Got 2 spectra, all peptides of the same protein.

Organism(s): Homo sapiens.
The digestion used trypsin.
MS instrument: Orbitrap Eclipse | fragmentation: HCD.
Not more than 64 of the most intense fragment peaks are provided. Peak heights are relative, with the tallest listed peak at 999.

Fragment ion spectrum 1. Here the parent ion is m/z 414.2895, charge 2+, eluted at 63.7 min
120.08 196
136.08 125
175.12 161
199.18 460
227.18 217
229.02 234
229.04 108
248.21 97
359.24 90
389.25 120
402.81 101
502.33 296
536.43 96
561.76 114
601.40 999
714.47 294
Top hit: ILVIITR (confidence 99%)
Fragment annotation:
120.08 196 n/a
136.08 125 n/a
175.12 161 y1
199.18 460 a2
227.18 217 b2
229.02 234 n/a
229.04 108 n/a
248.21 97 n/a
359.24 90 n/a
389.25 120 y3
402.81 101 n/a
502.33 296 y4
536.43 96 n/a
561.76 114 n/a
601.40 999 n/a
714.47 294 n/a

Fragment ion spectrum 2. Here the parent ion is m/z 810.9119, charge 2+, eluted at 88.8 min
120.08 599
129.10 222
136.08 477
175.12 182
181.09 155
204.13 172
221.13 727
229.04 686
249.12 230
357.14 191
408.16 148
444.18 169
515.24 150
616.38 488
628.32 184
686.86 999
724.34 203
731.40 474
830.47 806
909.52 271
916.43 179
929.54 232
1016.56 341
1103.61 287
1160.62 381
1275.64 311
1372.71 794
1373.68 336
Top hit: TFPDGSSVVDAIGISR (confidence 99%)
Fragment annotation:
120.08 599 F immonium
129.10 222 n/a
136.08 477 n/a
175.12 182 y1
181.09 155 n/a
204.13 172 n/a
221.13 727 a2
229.04 686 n/a
249.12 230 b2
357.14 191 internal PDGS
408.16 148 n/a
444.18 169 n/a
515.24 150 n/a
616.38 488 y6
628.32 184 n/a
686.86 999 y14^2
724.34 203 n/a
731.40 474 y7
830.47 806 y8
909.52 271 n/a
916.43 179 n/a
929.54 232 y9
1016.56 341 y10
1103.61 287 y11
1160.62 381 y12
1275.64 311 y13
1372.71 794 y14
1373.68 336 n/a

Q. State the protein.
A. LON peptidase N-terminal domain and RING finger protein 2 (LONRF2, Q1L5Z9).

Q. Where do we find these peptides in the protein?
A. TFPDGSSVVDAIGISR (601-616), ILVIITR (732-738).

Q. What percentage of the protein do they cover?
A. covered=23; length=754 residues; coverage=3%